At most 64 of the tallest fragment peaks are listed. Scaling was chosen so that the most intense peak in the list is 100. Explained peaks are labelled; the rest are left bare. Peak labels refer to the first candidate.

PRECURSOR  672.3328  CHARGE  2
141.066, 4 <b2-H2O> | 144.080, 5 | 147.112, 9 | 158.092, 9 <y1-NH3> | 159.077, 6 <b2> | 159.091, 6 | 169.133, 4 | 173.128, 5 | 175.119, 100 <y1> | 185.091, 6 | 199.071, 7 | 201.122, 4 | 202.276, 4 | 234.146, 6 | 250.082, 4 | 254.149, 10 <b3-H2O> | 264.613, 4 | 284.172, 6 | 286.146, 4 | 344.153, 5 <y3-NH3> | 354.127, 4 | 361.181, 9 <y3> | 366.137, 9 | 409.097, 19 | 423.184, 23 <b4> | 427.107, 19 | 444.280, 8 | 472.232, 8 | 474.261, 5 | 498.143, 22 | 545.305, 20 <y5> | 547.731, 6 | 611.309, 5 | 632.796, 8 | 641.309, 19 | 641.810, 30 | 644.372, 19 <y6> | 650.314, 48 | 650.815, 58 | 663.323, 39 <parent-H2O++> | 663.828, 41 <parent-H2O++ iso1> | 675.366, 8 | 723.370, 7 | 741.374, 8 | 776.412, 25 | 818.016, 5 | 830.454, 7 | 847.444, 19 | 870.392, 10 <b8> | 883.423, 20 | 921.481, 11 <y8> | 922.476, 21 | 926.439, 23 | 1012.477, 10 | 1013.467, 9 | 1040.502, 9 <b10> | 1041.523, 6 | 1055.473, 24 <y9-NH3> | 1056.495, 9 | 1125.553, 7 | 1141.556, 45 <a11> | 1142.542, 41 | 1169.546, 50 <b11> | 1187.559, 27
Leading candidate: GTIEYNVALGER with a sodium ion in place of a proton (+21.982 Da); the site is not settled
ID confidence: 90%
Neutral mass: 1342.651 Da

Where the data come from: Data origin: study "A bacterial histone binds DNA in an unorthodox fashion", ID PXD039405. The peptides result from digestion with trypsin. Fragmentation technique: HCD.